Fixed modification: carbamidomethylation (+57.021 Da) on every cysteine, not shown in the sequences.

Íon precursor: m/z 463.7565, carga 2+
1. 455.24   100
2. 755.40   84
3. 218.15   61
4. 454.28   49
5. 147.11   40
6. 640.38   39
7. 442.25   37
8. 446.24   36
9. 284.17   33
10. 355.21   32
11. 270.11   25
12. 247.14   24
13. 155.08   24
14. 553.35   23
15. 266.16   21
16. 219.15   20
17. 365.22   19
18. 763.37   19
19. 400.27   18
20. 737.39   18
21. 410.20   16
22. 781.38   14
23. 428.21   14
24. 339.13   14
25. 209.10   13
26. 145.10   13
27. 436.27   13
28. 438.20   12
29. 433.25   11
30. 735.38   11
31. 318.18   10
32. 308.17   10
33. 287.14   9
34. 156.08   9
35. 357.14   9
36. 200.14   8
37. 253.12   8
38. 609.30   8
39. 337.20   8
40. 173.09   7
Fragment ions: 147.11 = y1, 284.17 = y2, 355.21 = y3, 454.28 = y4, 553.35 = y5, 640.38 = y6, 755.40 = y7, 287.14 = b2, 266.16 = y2-H2O, 337.20 = y3-H2O, 436.27 = y4-H2O, 737.39 = y7-H2O, 270.11 = b2-NH3, 357.14 = b3-NH3, 763.37 = b7-NH3, 455.24 = precursor-NH3 2+, 209.10 = internal AH, 308.17 = internal VAH
ID: (carb)-KDSVVAHK (0.90)
Modifications: carbamylation on the N-terminus
Chemical formula: C39H67N13O13
Explained intensity: 58%
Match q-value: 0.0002
Observed mass: 925.498 Da
Order taken from the database: none

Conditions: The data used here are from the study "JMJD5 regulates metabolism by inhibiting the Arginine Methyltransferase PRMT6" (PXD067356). Species in the dataset: Homo sapiens and Mus musculus. Recorded for this sample: genotype: JMJD5 wild type. The digest was prepared with trypsin. Instrument used: Orbitrap Fusion Lumos. Fragmentation used: HCD.